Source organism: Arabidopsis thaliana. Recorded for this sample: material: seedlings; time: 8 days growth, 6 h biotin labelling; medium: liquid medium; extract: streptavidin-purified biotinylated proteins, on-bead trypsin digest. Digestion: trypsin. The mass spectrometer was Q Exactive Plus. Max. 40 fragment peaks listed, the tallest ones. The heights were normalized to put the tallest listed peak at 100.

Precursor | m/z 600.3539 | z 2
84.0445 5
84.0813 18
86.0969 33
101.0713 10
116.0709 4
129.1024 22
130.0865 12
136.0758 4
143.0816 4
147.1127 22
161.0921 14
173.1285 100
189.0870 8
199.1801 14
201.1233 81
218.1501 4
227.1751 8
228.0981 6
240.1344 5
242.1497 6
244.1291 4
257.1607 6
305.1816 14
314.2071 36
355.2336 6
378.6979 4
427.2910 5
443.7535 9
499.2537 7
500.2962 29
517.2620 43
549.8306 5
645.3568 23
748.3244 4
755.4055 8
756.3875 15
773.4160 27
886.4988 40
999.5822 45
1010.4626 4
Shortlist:
1. TVLLQKPDSAK, 0.99
PTMs: none; Precursor mass error: +0.9 ppm; Explained intensity: 92%; Bonds covered: 9 of 10; Order not fixed by the main ion series: P7-D8
Identified fragments: 84.0445: immonium Q-NH3, 84.0813: immonium K-NH3, 86.0969: immonium L/I, 101.0713: immonium Q, 129.1024: y1-H2O+, 130.0865: y1-NH3+, 147.1127: y1+, 173.1285: a2+, 199.1801: LL-CO internal, 201.1233: b2+, 218.1501: y2+, 227.1751: LL internal, 242.1497: LQ internal, 257.1607: QK internal, 305.1816: y3+, 314.2071: b3+, 355.2336: LLQ internal, 378.6979: y7-NH3++, 427.2910: b4+, 443.7535: y8++, 499.2537: y5-H2O+, 500.2962: y9++, 517.2620: y5+, 549.8306: y10++, 645.3568: y6+, 755.4055: y7-H2O+, 756.3875: y7-NH3+, 773.4160: y7+, 886.4988: y8+, 999.5822: y9+